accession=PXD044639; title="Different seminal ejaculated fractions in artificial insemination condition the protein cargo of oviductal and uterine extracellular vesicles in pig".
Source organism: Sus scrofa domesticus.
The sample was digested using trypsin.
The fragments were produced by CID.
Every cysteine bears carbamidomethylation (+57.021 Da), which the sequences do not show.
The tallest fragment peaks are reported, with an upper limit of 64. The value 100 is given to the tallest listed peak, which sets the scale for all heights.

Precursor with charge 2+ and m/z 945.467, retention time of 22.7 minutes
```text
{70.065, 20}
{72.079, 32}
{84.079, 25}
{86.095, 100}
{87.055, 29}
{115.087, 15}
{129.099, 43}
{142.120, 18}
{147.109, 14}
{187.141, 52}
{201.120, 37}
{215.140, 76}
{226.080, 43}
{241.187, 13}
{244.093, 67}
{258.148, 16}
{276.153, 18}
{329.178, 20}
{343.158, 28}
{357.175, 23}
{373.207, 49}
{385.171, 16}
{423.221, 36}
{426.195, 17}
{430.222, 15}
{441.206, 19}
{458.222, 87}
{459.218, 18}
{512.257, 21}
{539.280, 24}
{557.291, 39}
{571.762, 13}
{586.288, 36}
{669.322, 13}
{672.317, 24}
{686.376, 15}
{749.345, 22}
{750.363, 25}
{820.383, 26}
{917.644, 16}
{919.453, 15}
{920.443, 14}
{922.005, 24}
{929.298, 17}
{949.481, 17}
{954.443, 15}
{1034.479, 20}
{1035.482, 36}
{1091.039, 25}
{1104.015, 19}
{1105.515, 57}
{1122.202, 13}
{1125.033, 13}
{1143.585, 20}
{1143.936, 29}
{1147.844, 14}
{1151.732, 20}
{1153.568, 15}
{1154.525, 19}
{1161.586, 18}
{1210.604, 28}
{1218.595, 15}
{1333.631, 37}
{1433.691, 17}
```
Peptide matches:
1. TLNEVDIADVAYYFEK, near certain
Matched intensity: 56%
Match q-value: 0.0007
Neutral mass: 1888.919 Da
Order taken from the database: T1-L2, E15-K16
Marked peaks:
```text
{70.065, 20} = unknown
{72.079, 32} = V immonium
{84.079, 25} = K-NH3 immonium
{86.095, 100} = L/I immonium
{87.055, 29} = N immonium
{115.087, 15} = unknown
{129.099, 43} = unknown
{142.120, 18} = unknown
{147.109, 14} = unknown
{187.141, 52} = a2
{201.120, 37} = unknown
{215.140, 76} = b2
{226.080, 43} = int. NE-H2O
{241.187, 13} = unknown
{244.093, 67} = int. NE
{258.148, 16} = unknown
{276.153, 18} = y2
{329.178, 20} = b3
{343.158, 28} = int. NEV
{357.175, 23} = int. LNE
{373.207, 49} = unknown
{385.171, 16} = unknown
{423.221, 36} = y3
{426.195, 17} = unknown
{430.222, 15} = unknown
{441.206, 19} = unknown
{458.222, 87} = b4
{459.218, 18} = unknown
{512.257, 21} = unknown
{539.280, 24} = b5-H2O
{557.291, 39} = b5
{571.762, 13} = unknown
{586.288, 36} = y4
{669.322, 13} = unknown
{672.317, 24} = b6
{686.376, 15} = unknown
{749.345, 22} = y5
{750.363, 25} = unknown
{820.383, 26} = y6
{917.644, 16} = unknown
{919.453, 15} = y7
{920.443, 14} = unknown
{922.005, 24} = unknown
{929.298, 17} = unknown
{949.481, 17} = unknown
{954.443, 15} = b9-NH3
{1034.479, 20} = y8
{1035.482, 36} = unknown
{1091.039, 25} = unknown
{1104.015, 19} = unknown
{1105.515, 57} = y9
{1122.202, 13} = unknown
{1125.033, 13} = unknown
{1143.585, 20} = unknown
{1143.936, 29} = unknown
{1147.844, 14} = unknown
{1151.732, 20} = unknown
{1153.568, 15} = unknown
{1154.525, 19} = unknown
{1161.586, 18} = unknown
{1210.604, 28} = unknown
{1218.595, 15} = y10
{1333.631, 37} = y11
{1433.691, 17} = unknown
```